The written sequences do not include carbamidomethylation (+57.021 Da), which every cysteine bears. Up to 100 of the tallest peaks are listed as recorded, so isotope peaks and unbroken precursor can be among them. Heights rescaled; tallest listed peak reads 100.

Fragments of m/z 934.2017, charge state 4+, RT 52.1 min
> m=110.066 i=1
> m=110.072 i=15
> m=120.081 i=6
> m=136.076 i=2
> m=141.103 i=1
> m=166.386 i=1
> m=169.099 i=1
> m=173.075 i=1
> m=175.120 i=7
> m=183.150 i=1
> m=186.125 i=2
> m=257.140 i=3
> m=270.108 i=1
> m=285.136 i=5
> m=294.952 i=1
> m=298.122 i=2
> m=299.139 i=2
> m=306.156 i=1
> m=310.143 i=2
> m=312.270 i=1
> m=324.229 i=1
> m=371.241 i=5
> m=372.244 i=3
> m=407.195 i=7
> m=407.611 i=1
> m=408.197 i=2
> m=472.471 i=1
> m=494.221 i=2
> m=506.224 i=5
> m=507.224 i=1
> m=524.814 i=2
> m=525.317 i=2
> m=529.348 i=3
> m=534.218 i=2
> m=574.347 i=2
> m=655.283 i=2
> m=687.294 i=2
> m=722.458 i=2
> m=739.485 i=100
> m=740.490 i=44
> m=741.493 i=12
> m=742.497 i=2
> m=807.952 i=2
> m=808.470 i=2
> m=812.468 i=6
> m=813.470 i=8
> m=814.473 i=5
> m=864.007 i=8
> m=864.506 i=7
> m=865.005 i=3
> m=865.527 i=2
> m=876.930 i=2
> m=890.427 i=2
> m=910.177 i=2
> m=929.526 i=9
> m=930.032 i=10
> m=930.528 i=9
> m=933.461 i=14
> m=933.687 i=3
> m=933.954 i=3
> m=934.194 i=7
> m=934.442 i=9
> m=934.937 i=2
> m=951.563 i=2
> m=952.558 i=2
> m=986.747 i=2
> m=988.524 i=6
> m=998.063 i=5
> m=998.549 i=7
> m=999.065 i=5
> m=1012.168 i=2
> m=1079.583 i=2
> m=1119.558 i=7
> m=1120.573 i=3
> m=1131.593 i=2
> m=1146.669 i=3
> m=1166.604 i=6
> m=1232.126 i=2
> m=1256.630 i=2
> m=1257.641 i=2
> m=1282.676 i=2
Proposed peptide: [Carbamyl]-MPAHFSDSAQTEACYHMLSRPQPPPDPLLLQR, 90%
Modifications: carbamylation on the N-terminus
Formula: C162H249N47O49S3
Marked peaks: 175.120 is y1 +R; 529.348 is y4 +LLQ; 739.485 is y6 +PL; 951.563 is y8 +PD; 524.814 is y9++ +P; 864.007 is y15++; 929.526 is y16++ +M; 998.063 is y17++ +H; 1079.583 is y18++ +Y; 722.458 is y6-NH3; 141.103 is internal-PA-CO; 169.099 is internal-PA; 257.140 is internal-HF-CO; 285.136 is internal-HF; 306.156 is internal-PAH; 310.143 is internal-PPD; 324.229 is internal-PLL; 407.195 is internal-PPPD; 655.283 is internal-PAHFSD; 110.072 is H immonium; 120.081 is F immonium; 136.076 is Y immonium; 408.197 is internal-PPPD 13C; 525.317 is y9++ 13C; 740.490 is y6 13C; 741.493 is y6 13C2; 742.497 is y6 13C3; 864.506 is y15++ 13C; 865.005 is y15++ 13C2; 930.032 is y16++ 13C; 930.528 is y16++ 13C2; 952.558 is y8 13C

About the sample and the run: Taxonomy: Homo sapiens. Fragmentation by HCD.